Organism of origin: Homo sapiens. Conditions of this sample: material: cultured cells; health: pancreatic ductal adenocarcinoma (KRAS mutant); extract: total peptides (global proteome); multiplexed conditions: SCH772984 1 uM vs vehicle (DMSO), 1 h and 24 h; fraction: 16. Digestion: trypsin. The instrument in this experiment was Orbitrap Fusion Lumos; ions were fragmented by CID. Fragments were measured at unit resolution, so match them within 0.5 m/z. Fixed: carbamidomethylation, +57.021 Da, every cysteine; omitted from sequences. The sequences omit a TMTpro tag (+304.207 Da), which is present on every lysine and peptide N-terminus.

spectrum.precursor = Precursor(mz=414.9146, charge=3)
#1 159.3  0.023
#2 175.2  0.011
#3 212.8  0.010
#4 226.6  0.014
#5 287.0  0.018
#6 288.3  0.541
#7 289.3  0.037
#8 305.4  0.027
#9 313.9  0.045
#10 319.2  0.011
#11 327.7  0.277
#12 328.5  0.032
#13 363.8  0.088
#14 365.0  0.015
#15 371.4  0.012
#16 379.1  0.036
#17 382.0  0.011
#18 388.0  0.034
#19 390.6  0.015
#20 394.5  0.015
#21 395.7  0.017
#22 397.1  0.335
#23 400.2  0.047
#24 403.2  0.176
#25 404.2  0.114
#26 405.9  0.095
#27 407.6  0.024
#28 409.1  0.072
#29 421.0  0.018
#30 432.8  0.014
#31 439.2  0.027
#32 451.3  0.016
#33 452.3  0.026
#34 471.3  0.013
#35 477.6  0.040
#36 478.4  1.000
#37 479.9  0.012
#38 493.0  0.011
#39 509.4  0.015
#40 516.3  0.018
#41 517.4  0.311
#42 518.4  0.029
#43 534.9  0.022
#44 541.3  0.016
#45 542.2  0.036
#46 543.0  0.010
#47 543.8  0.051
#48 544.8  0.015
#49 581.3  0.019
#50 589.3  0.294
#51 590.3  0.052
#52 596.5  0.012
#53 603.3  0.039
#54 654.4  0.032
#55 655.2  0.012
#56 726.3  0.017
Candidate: VLHWDLR
Match confidence: 0.99
Molecular formula: C52[13C]7H92N14[15N]2O13; Theoretical neutral mass: 1241.7205 Da; Mass error: +1.2 ppm; Matched intensity: 65%; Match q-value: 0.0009; Protein's organism: Homo sapiens; Neutral mass: 1241.722 Da; Order not fixed by the main ion series: V1-L2
What each peak is:
* 478.4 = b5^2
* 288.3 = y2
* 517.4 = b2
* 589.3 = y4
* 327.7 = b3^2
* 403.2 = y3
* 363.8 = y5^2
* 590.3 = y4 isotope
* 654.4 = b3
* 518.4 = b2 isotope
* 534.9 = b6^2